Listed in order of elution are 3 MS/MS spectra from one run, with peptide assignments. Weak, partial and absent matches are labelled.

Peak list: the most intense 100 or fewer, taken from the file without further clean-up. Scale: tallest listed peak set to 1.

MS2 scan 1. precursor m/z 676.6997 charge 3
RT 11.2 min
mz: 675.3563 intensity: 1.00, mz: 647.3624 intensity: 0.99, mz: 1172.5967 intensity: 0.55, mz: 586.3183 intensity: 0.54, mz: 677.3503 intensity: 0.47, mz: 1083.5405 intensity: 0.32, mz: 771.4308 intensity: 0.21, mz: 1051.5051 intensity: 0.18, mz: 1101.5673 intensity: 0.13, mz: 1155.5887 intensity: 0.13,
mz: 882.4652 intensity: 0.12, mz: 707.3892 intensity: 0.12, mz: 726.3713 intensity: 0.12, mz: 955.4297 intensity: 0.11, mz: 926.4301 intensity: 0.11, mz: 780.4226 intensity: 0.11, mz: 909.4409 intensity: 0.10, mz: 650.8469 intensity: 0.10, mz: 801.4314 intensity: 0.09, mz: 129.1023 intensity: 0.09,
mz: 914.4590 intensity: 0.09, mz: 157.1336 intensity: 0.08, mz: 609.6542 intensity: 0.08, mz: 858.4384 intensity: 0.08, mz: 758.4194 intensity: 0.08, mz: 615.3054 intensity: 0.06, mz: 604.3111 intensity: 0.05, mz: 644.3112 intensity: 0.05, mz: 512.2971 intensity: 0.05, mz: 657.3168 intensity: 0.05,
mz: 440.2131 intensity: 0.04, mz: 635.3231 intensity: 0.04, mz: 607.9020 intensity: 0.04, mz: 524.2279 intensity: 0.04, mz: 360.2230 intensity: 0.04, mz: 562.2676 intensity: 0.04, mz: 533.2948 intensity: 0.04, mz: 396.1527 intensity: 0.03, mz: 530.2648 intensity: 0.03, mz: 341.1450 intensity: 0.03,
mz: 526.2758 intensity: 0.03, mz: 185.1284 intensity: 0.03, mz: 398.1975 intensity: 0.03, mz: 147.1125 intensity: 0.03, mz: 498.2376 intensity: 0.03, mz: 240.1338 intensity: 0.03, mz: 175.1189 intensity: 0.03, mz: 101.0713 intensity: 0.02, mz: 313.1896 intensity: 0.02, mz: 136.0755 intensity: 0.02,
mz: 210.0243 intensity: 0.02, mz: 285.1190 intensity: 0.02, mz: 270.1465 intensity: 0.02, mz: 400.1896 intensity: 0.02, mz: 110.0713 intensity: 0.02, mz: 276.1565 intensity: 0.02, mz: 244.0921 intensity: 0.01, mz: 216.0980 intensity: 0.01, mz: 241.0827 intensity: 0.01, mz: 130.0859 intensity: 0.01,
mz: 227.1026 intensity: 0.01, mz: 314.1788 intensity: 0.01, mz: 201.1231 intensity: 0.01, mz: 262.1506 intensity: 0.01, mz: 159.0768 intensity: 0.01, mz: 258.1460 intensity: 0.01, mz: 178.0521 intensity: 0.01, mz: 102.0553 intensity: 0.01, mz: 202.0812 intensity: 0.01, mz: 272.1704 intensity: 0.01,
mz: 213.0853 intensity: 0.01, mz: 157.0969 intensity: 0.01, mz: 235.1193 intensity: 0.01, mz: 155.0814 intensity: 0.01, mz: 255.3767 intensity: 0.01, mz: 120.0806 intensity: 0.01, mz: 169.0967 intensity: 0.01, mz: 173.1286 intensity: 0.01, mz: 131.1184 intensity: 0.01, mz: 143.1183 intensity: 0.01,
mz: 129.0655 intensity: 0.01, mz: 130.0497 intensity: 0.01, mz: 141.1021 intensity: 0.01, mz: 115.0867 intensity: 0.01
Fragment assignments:
147.1125 → y1
360.2230 → y3
586.3183 → y5
771.4308 → y7
1101.5673 → y9
1172.5967 → y10
650.8469 → y11^2
707.3892 → y12^2
801.4314 → y14^2
858.4384 → y15^2
185.1284 → b2
313.1896 → b3
615.3054 → b6
129.1023 → y1-18
130.0859 → y1-17
882.4652 → y8-17
1083.5405 → y9-18
1155.5887 → y10-17
157.1336 → a2
202.0812 → internal-NS
216.0980 → internal-EN-28
227.1026 → internal-PE
244.0921 → internal-EN
314.1788 → internal-QGK
341.1450 → internal-PEN
440.2131 → internal-PENV
101.0713 → imm Q
102.0553 → imm E
Best hit: ALQNSTLKAW(ox)QGKPENVK (moderate, 75%); or none of these (very low, 25%)

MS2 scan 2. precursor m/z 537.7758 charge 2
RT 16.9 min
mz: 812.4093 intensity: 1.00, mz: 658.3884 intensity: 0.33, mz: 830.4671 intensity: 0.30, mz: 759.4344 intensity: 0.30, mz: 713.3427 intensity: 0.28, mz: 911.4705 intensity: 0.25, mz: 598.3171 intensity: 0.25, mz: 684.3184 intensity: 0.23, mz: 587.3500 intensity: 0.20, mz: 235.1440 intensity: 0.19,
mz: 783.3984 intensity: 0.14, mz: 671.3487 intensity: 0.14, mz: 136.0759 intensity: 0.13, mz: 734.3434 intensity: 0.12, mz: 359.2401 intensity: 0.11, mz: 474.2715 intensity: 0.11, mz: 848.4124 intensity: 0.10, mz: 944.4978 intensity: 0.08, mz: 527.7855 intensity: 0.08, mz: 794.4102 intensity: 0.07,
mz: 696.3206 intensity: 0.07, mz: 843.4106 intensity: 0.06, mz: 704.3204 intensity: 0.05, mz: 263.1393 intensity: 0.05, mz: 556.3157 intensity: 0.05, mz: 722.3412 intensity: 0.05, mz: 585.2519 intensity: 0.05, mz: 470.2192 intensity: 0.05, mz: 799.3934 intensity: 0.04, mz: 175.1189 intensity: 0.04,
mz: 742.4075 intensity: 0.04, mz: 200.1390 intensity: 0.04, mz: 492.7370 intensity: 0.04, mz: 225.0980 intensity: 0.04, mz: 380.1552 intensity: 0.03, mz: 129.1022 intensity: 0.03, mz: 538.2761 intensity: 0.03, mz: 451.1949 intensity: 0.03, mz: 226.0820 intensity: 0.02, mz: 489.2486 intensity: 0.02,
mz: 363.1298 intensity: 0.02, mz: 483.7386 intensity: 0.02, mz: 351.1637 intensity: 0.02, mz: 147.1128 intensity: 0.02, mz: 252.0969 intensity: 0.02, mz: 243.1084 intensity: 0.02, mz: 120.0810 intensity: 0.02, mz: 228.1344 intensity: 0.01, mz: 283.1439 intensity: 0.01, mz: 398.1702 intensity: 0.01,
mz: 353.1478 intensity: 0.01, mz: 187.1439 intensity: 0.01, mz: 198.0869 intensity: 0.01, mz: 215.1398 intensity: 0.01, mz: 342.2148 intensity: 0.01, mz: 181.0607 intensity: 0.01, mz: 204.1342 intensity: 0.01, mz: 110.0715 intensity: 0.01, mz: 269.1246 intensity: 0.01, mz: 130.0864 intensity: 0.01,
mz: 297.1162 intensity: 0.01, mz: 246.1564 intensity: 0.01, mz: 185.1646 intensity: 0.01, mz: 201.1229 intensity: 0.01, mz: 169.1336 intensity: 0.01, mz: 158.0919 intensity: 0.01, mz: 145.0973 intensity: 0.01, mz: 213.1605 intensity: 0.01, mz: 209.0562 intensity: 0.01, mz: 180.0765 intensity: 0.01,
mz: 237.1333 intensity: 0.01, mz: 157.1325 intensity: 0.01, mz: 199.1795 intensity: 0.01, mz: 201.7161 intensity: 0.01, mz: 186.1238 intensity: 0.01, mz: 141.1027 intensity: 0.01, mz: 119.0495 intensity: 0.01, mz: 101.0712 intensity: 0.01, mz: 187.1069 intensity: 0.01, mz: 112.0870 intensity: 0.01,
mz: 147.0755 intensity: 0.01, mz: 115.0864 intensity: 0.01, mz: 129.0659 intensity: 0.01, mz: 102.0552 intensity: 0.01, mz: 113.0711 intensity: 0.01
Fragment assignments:
147.1128 → y1
204.1342 → y2
812.4093 → y8
911.4705 → y9
263.1393 → b2
713.3427 → b6
129.1022 → y1-18
130.0864 → y1-17
186.1238 → y2-18
187.1069 → y2-17
696.3206 → y7-17
794.4102 → y8-18
235.1440 → a2
136.0759 → imm Y
Best hit: YVVDTLASGK plus a sodium ion in place of a proton (+21.982 Da), site not determined (high, 90%)
Protein match: Citrate synthase (PPAR00522_LOCUS15355, A0A6U0X887)

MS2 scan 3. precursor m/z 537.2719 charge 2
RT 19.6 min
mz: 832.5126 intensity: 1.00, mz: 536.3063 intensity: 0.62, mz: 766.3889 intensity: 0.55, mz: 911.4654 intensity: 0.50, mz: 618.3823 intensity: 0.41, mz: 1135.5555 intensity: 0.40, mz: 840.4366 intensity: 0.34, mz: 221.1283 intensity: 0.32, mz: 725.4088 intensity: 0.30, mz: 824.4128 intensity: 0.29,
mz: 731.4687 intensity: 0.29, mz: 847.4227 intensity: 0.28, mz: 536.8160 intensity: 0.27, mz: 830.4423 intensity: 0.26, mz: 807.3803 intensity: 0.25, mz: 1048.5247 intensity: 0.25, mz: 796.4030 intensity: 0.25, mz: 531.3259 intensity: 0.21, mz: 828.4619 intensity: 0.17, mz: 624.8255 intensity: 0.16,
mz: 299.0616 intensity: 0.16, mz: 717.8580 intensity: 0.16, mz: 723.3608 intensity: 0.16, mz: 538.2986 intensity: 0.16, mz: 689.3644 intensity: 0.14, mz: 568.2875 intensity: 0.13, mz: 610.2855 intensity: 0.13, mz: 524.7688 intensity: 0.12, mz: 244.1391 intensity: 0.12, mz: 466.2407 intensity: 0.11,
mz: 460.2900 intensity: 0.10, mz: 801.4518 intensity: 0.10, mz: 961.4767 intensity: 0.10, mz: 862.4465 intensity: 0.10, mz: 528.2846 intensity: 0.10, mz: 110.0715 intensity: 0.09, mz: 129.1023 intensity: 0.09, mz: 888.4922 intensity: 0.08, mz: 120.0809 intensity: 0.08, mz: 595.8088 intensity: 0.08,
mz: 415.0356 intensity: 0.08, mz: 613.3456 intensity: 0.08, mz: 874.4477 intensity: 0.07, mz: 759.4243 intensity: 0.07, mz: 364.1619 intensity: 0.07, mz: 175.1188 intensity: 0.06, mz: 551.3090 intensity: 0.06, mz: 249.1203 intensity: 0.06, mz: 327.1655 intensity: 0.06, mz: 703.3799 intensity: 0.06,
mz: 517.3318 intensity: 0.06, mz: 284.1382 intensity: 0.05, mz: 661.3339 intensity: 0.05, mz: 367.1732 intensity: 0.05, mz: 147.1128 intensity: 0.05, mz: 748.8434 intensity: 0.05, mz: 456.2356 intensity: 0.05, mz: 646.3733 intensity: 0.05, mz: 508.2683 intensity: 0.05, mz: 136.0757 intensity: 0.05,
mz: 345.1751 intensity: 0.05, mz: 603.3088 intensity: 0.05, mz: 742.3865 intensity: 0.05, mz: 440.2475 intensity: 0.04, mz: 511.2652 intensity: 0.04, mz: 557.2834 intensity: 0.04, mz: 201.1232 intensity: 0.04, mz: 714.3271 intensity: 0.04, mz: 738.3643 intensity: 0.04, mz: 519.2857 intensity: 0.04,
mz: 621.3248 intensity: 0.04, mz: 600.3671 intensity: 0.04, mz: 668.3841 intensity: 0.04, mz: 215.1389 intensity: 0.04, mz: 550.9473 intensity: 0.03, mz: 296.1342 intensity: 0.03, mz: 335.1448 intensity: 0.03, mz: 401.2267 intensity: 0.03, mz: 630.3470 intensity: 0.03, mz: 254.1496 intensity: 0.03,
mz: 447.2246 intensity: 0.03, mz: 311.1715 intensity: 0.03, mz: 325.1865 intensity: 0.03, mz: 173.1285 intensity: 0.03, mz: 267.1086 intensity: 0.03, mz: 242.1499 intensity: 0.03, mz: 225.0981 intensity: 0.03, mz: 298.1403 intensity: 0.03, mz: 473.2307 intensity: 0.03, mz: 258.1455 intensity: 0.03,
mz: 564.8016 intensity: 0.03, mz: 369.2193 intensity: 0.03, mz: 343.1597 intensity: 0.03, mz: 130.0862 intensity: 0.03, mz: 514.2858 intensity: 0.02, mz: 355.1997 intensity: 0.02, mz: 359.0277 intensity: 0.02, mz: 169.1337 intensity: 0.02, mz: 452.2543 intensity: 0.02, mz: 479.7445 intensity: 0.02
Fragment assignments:
147.1128 → y1
447.2246 → y4
610.2855 → y5
723.3608 → y6
824.4128 → y7
249.1203 → b2
129.1023 → y1-18
130.0862 → y1-17
258.1455 → y2-18
807.3803 → y7-17
221.1283 → a2
120.0809 → imm F
136.0757 → imm Y
Best hit: TFTIYGNEK as its M+1 isotope (moderate, 75%); or none of these (very low, 25%)

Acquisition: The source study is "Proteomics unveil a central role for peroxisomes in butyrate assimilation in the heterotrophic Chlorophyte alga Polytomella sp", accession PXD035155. The sample was obtained from Polytomella sp. SAG 198.80. Proteins were proteolysed with trypsin. Which instrument? Q Exactive HF.